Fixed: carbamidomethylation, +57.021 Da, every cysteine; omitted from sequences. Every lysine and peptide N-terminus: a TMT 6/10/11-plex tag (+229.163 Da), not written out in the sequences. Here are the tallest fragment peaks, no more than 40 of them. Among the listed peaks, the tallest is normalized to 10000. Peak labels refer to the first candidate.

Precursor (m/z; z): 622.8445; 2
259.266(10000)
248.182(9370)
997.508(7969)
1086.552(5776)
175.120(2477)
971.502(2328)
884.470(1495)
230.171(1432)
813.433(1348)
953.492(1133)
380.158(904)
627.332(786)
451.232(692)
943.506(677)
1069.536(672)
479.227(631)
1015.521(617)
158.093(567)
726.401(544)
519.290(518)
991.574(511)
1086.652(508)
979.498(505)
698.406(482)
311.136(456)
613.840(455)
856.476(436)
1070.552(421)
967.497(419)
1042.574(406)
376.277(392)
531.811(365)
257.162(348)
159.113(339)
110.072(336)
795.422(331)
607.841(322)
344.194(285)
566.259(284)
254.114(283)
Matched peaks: 175.120: y(1) +R, 519.290: y(5), 627.332: b(5), 726.401: b(6) +V, 813.433: b(7) +S, 884.470: b(8) +A, 971.502: b(9) +S, 158.093: y(1)-NH3, 257.162: y(2)-NH3, 344.194: y(3)-NH3, 795.422: b(7)-H2O, 953.492: b(9)-H2O, 698.406: a(6), 856.476: a(8), 943.506: a(9), 613.840: prec-H2O 2+, 230.171: cleaved tag
Call: Q[Ammonia-loss]AAGSVSASVR, favoured
Measured neutral mass: 1243.674 Da

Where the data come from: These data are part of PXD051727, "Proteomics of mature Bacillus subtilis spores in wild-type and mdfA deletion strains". The biological material was derived from Bacillus subtilis PY79. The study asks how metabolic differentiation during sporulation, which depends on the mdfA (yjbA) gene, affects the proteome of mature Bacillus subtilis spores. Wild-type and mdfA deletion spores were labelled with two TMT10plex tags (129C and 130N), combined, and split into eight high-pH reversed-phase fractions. Conditions of this sample: strain: PY79; material: mature spores; extract: high pH reversed-phase peptide fraction; fraction: 4. Peptides were produced with trypsin as the protease. The mass spectrometer was Orbitrap Fusion.